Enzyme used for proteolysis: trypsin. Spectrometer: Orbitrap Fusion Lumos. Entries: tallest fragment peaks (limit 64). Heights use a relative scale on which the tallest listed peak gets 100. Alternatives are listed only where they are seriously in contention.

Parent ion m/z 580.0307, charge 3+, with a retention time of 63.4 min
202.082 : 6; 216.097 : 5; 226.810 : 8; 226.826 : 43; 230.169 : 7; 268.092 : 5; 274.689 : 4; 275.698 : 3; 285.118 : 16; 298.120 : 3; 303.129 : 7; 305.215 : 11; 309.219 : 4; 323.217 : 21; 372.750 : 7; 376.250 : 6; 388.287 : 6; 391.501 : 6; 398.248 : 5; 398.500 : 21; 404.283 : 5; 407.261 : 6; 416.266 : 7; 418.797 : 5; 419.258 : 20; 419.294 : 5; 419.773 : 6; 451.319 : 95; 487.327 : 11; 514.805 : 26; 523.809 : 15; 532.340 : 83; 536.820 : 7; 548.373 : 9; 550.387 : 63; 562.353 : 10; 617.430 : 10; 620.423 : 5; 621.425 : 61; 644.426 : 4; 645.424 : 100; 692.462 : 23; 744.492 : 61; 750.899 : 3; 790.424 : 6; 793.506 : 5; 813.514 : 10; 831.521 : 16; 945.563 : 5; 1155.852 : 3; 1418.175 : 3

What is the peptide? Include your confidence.
[TMTpro]-NLIVSNTAAVK[TMTpro]
Reliability: very high

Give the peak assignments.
{"b3": 645.424, "y1": 451.319, "b2": 532.340, "y2": 550.387, "b4": 744.492, "y3": 621.425, "y4": 692.462, "b1": 419.258, "SNT-18 internal": 285.118, "b5": 831.521, "cleaved tag": 305.215, "a3": 617.430, "b5-18": 813.514, "SNT internal": 303.129, "SN internal": 202.082, "b6": 945.563, "y5": 793.506, "NT internal": 216.097, "y2(2+)": 275.698}

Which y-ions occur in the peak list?
y1, y2, y3, y4 and y5.